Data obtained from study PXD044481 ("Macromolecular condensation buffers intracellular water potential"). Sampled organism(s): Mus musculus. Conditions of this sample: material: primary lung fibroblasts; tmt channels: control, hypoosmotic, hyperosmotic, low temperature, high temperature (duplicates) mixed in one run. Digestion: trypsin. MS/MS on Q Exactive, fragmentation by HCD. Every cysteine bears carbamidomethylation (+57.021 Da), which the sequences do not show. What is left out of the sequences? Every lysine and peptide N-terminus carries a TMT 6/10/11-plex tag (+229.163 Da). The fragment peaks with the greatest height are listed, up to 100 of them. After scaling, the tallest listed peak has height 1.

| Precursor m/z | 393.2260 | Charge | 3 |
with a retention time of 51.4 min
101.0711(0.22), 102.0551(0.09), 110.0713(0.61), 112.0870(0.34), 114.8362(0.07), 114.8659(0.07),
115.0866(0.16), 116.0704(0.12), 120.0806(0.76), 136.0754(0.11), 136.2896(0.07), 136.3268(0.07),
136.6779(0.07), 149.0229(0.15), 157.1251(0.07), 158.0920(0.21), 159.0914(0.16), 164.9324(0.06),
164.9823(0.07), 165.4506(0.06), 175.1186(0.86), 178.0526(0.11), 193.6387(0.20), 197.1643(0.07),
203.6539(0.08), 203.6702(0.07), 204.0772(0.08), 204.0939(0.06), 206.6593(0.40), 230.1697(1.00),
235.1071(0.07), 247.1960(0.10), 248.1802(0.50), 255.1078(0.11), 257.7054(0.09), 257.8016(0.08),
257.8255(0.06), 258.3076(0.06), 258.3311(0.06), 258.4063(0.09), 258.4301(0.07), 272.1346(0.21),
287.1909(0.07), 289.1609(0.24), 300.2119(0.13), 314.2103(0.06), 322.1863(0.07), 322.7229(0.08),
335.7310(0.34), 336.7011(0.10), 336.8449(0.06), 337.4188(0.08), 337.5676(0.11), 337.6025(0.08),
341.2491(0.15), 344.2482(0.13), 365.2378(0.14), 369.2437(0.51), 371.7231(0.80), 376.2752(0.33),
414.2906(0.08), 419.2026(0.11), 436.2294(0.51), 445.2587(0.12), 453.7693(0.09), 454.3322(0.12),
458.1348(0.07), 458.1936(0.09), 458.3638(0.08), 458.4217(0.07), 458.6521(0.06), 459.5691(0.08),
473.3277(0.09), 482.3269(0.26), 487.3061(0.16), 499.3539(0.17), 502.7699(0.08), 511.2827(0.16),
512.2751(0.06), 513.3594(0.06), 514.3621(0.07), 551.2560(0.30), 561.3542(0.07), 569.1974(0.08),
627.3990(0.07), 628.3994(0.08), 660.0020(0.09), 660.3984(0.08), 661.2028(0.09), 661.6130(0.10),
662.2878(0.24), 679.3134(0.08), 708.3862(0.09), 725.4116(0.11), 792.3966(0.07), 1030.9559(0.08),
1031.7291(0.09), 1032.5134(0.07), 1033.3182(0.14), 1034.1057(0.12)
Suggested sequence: RLQDFNR
Estimated confidence: very strong, 99%
Modifications: only the fixed ones; Theoretical neutral mass: 1176.6566 Da; Precursor error: -0.4 ppm; Explained intensity: 43%; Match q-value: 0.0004; Species: Mus musculus; Residues whose order the peaks leave open: none
Marked peaks: imm. Q 101.0711, imm. R-NH3 112.0870, imm. F 120.0806, y1-NH3 158.0920, y1 175.1186, b1²⁺ 193.6387, tag ion 230.1697, y2-NH3 272.1346, y2 289.1609, b3²⁺ 314.2103, b4²⁺ 371.7231, y3-NH3 419.2026, y3 436.2294, b5²⁺ 445.2587, b2-NH3 482.3269, b2 499.3539, y4 551.2560, y5-NH3 662.2878, y5 679.3134, b4-NH3 725.4116, y6 792.3966